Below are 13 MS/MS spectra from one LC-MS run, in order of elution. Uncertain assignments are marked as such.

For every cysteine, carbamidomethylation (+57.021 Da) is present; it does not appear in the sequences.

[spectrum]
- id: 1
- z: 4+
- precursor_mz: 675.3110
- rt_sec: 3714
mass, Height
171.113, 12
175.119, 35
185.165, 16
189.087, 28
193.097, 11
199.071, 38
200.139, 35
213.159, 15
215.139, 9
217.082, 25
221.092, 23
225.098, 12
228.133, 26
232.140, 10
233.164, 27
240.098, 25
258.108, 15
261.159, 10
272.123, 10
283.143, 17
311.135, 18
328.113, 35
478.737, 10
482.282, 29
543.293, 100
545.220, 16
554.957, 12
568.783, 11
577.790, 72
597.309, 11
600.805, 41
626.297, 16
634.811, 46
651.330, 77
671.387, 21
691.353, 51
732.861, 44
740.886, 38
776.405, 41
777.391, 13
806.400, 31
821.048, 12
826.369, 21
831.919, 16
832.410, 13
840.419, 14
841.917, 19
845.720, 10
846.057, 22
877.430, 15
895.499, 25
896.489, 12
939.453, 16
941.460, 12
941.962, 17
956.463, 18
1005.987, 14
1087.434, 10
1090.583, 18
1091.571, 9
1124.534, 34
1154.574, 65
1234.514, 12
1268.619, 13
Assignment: YGENSHQ[+0.9840]QAAFYTDGSNRPGVATAR (confidence 40%); YGEN[+0.9840]SHQQAAFYTDGSNRPGVATAR (confidence 30%); YGENSHQQ[+0.9840]AAFYTDGSNRPGVATAR (confidence 25%)
Positional isomers that this scan does not fully resolve.
From protein: Bifunctional purine biosynthesis protein PurH (purH, Q5LN38) | Precursor neutral mass: 2697.215 Da
Assigned peaks (best match): 175.119 y1; 671.387 y7; 543.293 y11++; 600.805 y12++; 651.330 y13++; 732.861 y14++; 806.400 y15++; 841.917 y16++; 877.430 y17++; 941.460 y18++; 1005.987 y19++; 845.720 y24+++; 221.092 b2; 1087.434 b10; 1234.514 b11; 193.097 a2; 228.133 internal GVA; 846.057 y24+++ iso1; 941.962 y18++ iso1

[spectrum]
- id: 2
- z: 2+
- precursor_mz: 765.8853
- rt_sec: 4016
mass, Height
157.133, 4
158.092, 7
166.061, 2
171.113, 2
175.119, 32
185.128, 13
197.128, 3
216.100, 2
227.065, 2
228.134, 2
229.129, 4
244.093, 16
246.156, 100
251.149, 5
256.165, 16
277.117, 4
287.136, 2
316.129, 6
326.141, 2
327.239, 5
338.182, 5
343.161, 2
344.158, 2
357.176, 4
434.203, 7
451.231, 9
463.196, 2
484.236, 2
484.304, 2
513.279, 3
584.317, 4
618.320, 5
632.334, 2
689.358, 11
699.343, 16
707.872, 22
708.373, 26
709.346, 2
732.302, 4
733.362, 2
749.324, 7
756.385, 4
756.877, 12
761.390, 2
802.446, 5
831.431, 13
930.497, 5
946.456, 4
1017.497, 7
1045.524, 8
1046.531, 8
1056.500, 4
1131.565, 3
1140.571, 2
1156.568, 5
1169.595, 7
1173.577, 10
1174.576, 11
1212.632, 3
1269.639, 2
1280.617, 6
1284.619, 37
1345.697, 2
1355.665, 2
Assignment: DQIRADAQSALDAR isolated at M+1 (confidence 99%)
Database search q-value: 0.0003 | From protein: Peptidase, M23/M37 family (SPO2230, Q5LR99) | Precursor neutral mass: 1529.756 Da (M+1 peak) | Order not fixed by the main ion series: A7-Q8, S9-A10
Assigned peaks: 175.119 y1; 246.156 y2; 632.334 y6; 831.431 y8; 946.456 y9; 1017.497 y10; 707.872 y13++; 244.093 b2; 357.176 b3; 513.279 b4; 584.317 b5; 699.343 b6; 1056.500 b10; 1169.595 b11; 1284.619 b12; 1355.665 b13; 158.092 y1-NH3; 229.129 y2-NH3; 344.158 y3-NH3; 1156.568 y11-NH3; 1269.639 y12-NH3; 227.065 b2-NH3; 484.236 b9-H2O++; 216.100 a2; 756.385 precursor-H2O++; 756.877 precursor-NH3++; 157.133 internal AL-CO; 185.128 internal AL; 287.136 internal AQS; 708.373 y13++ iso1

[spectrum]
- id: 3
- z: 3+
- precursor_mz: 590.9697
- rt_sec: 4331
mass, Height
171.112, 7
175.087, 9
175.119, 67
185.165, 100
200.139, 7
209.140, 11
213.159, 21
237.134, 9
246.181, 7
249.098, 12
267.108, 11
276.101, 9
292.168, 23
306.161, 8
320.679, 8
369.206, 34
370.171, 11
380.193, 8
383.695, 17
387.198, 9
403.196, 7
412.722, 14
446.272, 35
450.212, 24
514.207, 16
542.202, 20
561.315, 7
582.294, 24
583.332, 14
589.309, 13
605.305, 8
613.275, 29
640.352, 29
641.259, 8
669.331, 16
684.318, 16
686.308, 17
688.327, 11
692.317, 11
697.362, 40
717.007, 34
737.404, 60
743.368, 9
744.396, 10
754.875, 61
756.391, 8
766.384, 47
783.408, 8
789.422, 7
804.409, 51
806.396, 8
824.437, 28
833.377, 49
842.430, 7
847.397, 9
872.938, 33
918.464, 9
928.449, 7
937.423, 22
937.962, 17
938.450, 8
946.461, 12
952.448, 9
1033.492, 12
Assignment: EDVRDAFISPGHSAIR isolated at M+1 (confidence 99%)
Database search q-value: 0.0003 | From protein: Porphobilinogen deaminase (hemC, Q5LMB4) | Precursor neutral mass: 1769.887 Da (M+1 peak) | Order not fixed by the main ion series: E1-A6, S13-I15
Assigned peaks: 175.119 y1; 446.272 y4; 583.332 y5; 292.168 y5++; 640.352 y6; 320.679 y6++; 737.404 y7; 369.206 y7++; 824.437 y8; 412.722 y8++; 686.308 b6; 833.377 b7; 946.461 b8; 1033.492 b9; 928.449 b8-H2O; 918.464 a8; 450.212 internal PGHSA

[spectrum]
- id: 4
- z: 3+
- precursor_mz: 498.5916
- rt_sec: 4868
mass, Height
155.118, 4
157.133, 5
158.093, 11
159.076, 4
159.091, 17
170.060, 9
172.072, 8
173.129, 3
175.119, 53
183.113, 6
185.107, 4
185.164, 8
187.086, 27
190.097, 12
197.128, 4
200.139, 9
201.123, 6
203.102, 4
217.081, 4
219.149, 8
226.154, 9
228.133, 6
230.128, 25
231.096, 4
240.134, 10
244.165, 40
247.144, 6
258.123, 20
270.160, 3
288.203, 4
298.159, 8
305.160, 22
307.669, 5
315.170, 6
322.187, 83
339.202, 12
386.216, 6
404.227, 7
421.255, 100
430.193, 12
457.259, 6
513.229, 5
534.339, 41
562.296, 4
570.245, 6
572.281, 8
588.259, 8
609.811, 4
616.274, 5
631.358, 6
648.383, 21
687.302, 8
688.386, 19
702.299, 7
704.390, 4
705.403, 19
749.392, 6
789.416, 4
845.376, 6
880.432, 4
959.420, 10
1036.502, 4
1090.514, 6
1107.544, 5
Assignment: AWKADDTGNLVFR isolated at M+1 (confidence 99%)
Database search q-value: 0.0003 | From protein: 3-oxoadipate CoA-succinyl transferase, alpha subunit (dxnG, Q5LNX1) | Precursor neutral mass: 1492.753 Da (M+1 peak) | Order not fixed by the main ion series: A1-W2
Assigned peaks: 175.119 y1; 322.187 y2; 421.255 y3; 534.339 y4; 648.383 y5; 705.403 y6; 1036.502 y9; 1107.544 y10; 258.123 b2; 386.216 b3; 457.259 b4; 572.281 b5; 687.302 b6; 845.376 b8; 959.420 b9; 158.093 y1-NH3; 305.160 y2-NH3; 404.227 y3-NH3; 631.358 y5-NH3; 789.416 y7-NH3; 1090.514 y10-NH3; 609.811 y11-NH3++; 230.128 a2; 159.076 internal TG; 172.072 internal GN; 200.139 internal KA; 217.081 internal DT; 219.149 internal VF-CO; 228.133 internal NL; 247.144 internal VF; 430.193 internal KADD; 159.091 Imm-W

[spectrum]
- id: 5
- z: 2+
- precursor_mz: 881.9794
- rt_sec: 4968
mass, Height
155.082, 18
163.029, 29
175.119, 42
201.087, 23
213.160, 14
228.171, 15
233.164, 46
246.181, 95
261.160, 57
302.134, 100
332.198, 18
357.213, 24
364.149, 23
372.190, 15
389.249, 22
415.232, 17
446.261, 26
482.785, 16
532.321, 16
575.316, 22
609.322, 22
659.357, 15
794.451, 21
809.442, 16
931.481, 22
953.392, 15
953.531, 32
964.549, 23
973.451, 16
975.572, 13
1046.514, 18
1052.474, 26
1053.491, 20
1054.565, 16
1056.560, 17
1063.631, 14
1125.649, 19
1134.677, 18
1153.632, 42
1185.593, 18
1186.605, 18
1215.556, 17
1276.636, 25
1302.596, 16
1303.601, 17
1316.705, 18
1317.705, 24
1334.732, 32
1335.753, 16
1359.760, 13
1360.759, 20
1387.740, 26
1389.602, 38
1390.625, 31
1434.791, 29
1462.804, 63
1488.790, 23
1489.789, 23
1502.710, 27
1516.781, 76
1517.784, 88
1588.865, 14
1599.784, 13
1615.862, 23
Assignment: FLAPVRPGDTVYAEVK isolated at M+1 (confidence 99%)
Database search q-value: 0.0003 | From protein: MaoC domain protein (SPO3152, Q5LNQ1) | Precursor neutral mass: 1761.944 Da (M+1 peak) | Order not fixed by the main ion series: F1-L2, P4-D9
Assigned peaks: 246.181 y2; 446.261 y4; 609.322 y5; 809.442 y7; 261.160 b2; 332.198 b3; 953.531 b9; 1054.565 b10; 1153.632 b11; 1316.705 b12; 1387.740 b13; 1516.781 b14; 1615.862 b15; 228.171 y2-H2O; 357.213 y3-H2O; 233.164 a2; 1125.649 a11; 1488.790 a14; 364.149 internal YAE; 1317.705 b12 iso1; 1489.789 a14 iso1; 1517.784 b14 iso1

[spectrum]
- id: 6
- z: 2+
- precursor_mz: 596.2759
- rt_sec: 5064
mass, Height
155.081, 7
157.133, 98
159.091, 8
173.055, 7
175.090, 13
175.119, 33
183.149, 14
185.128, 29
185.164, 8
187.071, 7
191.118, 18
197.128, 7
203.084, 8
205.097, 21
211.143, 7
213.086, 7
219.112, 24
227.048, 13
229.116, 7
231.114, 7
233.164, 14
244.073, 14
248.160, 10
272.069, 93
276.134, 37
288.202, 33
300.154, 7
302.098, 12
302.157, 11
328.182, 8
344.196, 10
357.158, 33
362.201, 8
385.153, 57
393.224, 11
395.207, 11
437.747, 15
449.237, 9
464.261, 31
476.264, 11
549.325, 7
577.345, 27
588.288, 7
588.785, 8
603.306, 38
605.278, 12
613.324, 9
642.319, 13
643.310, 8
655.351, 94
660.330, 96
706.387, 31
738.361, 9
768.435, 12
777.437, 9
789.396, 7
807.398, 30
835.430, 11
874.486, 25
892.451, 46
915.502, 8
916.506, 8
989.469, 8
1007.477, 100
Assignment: CQ[-17.0265]LFGPGSNTK (confidence 75%); another sequence or form (confidence 25%)
Precursor neutral mass: 1190.537 Da
Assigned peaks: 248.160 y2; 362.201 y3; 449.237 y4; 603.306 y6; 302.157 y6++; 660.330 y7; 807.398 y8; 272.069 b2; 385.153 b3; 344.196 y3-H2O; 642.319 y7-H2O; 244.073 a2; 357.158 a3

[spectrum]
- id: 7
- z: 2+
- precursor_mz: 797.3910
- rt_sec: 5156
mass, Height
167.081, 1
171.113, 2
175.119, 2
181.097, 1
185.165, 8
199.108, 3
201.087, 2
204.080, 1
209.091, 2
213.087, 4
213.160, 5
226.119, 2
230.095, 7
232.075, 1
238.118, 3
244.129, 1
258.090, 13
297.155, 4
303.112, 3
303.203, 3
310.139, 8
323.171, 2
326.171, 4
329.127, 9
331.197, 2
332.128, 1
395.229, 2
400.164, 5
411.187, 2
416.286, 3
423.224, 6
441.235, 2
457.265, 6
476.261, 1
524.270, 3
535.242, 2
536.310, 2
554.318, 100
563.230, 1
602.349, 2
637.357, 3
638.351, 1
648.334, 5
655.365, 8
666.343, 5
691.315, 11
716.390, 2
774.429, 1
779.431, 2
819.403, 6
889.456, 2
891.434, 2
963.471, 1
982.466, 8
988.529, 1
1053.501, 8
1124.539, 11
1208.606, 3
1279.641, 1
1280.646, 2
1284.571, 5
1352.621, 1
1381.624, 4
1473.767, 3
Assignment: QITCSLGGVSN[+0.9840]GFPR (confidence 30%); another sequence or form (confidence 70%)
Precursor neutral mass: 1592.767 Da
Assigned peaks: 175.119 y1; 476.261 y4; 891.434 y9; 1352.621 y13; 326.171 b3-NH3

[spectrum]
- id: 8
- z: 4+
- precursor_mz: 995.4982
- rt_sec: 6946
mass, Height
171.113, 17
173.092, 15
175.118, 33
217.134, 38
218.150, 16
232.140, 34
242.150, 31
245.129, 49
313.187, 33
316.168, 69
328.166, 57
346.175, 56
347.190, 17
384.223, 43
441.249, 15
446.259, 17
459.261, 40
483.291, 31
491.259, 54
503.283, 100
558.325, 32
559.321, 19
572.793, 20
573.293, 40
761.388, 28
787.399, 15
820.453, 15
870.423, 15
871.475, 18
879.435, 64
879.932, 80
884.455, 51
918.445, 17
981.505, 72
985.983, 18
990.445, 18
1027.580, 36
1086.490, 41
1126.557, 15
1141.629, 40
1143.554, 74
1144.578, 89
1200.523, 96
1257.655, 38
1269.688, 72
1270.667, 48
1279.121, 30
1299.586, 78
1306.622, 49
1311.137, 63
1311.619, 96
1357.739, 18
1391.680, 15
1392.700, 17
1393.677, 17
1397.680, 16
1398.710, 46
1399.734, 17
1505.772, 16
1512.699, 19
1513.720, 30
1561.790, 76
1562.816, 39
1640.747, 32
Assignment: TATGELKGSGIELVPCDN[+0.9840]LVDRIWQDQPPPPM[+15.9949]EAVK isolated at M+1 (confidence 35%); TATGELKGSGIELVPCDNLVDRIWQDQPPPPM[+15.9949]EAVK isolated at M+2 (confidence 30%); TATGELKGSGIELVPCDNLVDRIWQDQ[+0.9840]PPPPM[+15.9949]EAVK isolated at M+1 (confidence 10%); TATGELKGSGIELVPCDNLVDRIWQ[+0.9840]DQPPPPM[+15.9949]EAVK isolated at M+1 (confidence 10%)
A deamidated peptide is hard to tell from a heavier isotope of the unmodified one.
From protein: Metallopeptidase, family M24 (SPO2857, Q5LPJ1) | Precursor neutral mass: 3977.964 Da (M+1 peak)
Assigned peaks (best match): 446.259 y4; 787.399 y7; 884.455 y8; 981.505 y9; 491.259 y9++; 1311.619 y22++; 173.092 b2; 573.293 b6; 1144.578 b12; 572.793 b12++; 1257.655 b13; 820.453 y8-CH4SO; 1126.557 b12-H2O

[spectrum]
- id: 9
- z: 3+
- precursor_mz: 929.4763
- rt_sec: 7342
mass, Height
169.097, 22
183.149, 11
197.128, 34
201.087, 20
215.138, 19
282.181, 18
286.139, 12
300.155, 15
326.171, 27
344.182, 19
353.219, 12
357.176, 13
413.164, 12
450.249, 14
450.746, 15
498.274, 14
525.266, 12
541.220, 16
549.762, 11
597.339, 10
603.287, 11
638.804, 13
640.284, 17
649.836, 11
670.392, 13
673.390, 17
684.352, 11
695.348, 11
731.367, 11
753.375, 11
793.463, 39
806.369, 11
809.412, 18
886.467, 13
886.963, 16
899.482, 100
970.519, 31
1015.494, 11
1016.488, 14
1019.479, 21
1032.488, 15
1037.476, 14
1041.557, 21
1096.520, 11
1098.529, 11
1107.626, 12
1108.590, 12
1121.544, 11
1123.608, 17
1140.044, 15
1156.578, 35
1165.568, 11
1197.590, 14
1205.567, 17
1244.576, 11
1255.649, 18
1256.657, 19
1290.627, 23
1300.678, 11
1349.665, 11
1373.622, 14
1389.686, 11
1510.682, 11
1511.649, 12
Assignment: LTELDSQDIPALAAAVDAAPEGEQVIK, carrying a sodium ion in place of a proton (+21.982 Da) at an undetermined site (confidence 40%); another sequence or form (confidence 60%)
Precursor neutral mass: 2785.407 Da
Assigned peaks: 673.390 y6; 899.482 y8; 450.249 y8++; 970.519 y9; 1041.557 y10; 1156.578 y11; 1255.649 y12; 1165.568 y23++; 215.138 b2; 344.182 b3; 1037.476 b9; 1205.567 b11; 1389.686 b13; 197.128 b2-H2O; 326.171 b3-H2O; 282.181 internal IPA; 286.139 internal AVD; 353.219 internal PALA; 357.176 internal EQV; 413.164 internal PEGE; 450.746 y8++ iso1; 1256.657 y12 iso1

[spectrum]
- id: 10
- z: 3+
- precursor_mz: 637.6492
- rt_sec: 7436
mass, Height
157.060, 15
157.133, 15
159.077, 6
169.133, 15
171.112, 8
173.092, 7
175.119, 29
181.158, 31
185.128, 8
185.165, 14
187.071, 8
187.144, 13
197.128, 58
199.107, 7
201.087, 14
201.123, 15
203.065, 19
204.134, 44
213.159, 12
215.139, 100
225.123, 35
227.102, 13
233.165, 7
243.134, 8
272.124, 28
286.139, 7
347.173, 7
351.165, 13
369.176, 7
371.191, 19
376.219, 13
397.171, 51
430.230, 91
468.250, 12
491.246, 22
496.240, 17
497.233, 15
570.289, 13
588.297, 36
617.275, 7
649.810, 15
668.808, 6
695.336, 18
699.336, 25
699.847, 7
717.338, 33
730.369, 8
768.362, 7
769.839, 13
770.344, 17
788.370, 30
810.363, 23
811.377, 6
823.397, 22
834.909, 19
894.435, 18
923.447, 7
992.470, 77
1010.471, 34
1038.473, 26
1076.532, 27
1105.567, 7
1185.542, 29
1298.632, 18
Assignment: ELGDVVLFDIAEGTPEGK with a sodium ion in place of a proton (+21.982 Da) (unlocalised) (confidence 90%)
From protein: Malate dehydrogenase (mdh, Q5LXE1) | Precursor neutral mass: 1909.926 Da
Assigned peaks: 204.134 y2; 430.230 y4; 588.297 y6; 810.363 y8; 923.447 y9; 1038.473 y10; 1185.542 y11; 1298.632 y12; 649.810 y12++; 834.909 y16++; 243.134 b2; 570.289 y6-H2O; 286.139 y6-NH3++; 225.123 b2-H2O; 397.171 b4-H2O; 496.240 b5-H2O; 215.139 a2; 157.133 internal IA-CO; 159.077 internal GT; 171.112 internal LG; 185.128 internal IA; 185.165 internal VL-CO; 187.071 internal EG; 199.107 internal TP; 213.159 internal VL; 227.102 internal PE; 272.124 internal GDV; 371.191 internal GDVV

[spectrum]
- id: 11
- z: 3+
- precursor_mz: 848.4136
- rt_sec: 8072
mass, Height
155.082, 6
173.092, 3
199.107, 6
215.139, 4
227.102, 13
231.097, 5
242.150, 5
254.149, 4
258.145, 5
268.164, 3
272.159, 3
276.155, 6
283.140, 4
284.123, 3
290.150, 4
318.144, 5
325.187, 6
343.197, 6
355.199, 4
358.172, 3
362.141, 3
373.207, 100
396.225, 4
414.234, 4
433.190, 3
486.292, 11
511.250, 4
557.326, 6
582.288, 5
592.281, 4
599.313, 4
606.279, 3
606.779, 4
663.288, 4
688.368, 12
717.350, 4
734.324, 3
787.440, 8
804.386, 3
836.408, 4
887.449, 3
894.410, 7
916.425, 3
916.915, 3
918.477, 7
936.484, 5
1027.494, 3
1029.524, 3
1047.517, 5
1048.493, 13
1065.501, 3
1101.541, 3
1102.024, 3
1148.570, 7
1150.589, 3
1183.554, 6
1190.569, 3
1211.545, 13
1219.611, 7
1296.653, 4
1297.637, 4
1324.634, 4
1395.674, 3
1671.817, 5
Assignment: unknown
Precursor neutral mass: 2542.219 Da

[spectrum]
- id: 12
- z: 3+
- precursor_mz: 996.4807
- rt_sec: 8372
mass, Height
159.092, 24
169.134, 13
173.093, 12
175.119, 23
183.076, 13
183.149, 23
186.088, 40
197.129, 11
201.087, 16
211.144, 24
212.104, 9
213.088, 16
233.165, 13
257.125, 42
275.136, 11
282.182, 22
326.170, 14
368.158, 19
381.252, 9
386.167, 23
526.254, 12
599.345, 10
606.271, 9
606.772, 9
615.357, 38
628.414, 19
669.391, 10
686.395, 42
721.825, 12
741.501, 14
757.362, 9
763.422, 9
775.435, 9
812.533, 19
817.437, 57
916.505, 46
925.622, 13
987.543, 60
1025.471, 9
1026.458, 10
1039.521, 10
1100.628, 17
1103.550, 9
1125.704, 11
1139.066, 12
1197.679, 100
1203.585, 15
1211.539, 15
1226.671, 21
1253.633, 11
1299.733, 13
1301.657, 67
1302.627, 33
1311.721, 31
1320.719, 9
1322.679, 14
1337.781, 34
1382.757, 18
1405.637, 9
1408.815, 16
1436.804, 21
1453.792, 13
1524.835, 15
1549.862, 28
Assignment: unidentified
Precursor neutral mass: 2986.420 Da

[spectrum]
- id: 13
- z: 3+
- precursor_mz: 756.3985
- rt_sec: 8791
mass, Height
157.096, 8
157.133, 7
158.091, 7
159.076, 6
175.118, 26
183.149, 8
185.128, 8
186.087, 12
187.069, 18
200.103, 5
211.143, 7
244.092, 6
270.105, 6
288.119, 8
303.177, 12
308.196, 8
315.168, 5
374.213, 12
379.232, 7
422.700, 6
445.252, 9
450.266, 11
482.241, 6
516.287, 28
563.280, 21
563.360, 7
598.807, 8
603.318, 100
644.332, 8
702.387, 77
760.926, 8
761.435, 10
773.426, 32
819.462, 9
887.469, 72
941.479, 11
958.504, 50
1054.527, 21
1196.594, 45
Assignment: VGETSICPPLAAIANAVSAAAGAR (confidence 99%)
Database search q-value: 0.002 | From protein: Xanthine dehydrogenase family protein, large subunit (SPOA0414, Q5LKG7) | Precursor neutral mass: 2266.174 Da | Order not fixed by the main ion series: V1-G2, E3-C7, P8-L10, G22-A23
Assigned peaks: 175.118 y1; 303.177 y3; 374.213 y4; 445.252 y5; 516.287 y6; 603.318 y7; 702.387 y8; 773.426 y9; 887.469 y10; 958.504 y11; 760.926 y17++; 157.096 b2; 1054.527 b10; 1196.594 b12; 158.091 y1-NH3; 941.479 y11-NH3; 157.133 internal LA-CO; 159.076 internal SA; 183.149 internal PL-CO; 185.128 internal LA; 186.087 internal AN; 187.069 internal GE; 200.103 internal AAG; 211.143 internal PL; 270.105 internal GET-H2O; 288.119 internal GET; 308.196 internal PPL; 379.232 internal PPLA; 761.435 y17++ iso1

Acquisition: Species in the dataset: Alteromonas macleodii and Ruegeria pomeroyi DSS-3. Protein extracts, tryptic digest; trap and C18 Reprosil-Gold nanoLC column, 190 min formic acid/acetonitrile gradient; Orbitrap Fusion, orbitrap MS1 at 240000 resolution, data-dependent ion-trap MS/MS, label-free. The sample: strain: DSS-3; material: cells; medium: acetate. The digestion used trypsin. Tandem mass spectra were obtained on Orbitrap Fusion.